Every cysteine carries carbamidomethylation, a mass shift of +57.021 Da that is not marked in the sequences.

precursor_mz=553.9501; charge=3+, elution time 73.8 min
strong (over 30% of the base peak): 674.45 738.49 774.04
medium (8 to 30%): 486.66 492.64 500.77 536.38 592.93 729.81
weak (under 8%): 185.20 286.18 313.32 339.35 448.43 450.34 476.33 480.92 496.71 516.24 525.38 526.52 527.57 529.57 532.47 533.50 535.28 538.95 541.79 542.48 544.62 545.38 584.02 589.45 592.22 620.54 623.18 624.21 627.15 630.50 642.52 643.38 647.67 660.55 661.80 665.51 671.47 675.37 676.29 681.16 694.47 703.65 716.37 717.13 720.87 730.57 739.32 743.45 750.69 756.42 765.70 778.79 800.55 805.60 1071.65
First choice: IAQYLATVEEYHGR[Label:13C(6)15N(4)]
Match confidence: very strong, 99%
Other contenders: none in contention
PTMs: a heavy SILAC label on R14; Formula: C68[13C]6H112N16[15N]4O23; Calculated mass: 1658.8292 Da; Mass error: -0.4 ppm; Intensity explained: 74%; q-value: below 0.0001; Protein match: Uncharacterized protein (NWMN_0725, A0A0H3K7K3); Position in protein: 40-53; Neutral mass: 1658.828 Da; Order not shown by the fragments: A2-Q3, E9-R14
Identified fragments: b_3 313.32, y_7++ 450.34, b_4 476.33, b_9-H2O++ or y_12-H2O+++ 486.66, y_12+++ or y_8-NH3++ 492.64, y_8++ 500.77, y_9++ 536.38, b_5 589.45, y_10++ 592.93, y_11++ 674.45, y_12++ or b_13++ 738.49, y_13++ 774.04, y_6 800.55

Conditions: organism=Staphylococcus aureus subsp. aureus str. Newman. For digestion, trypsin was used. Fragment ions were generated by CID. Fragments were measured at unit resolution, so match them within 0.5 m/z.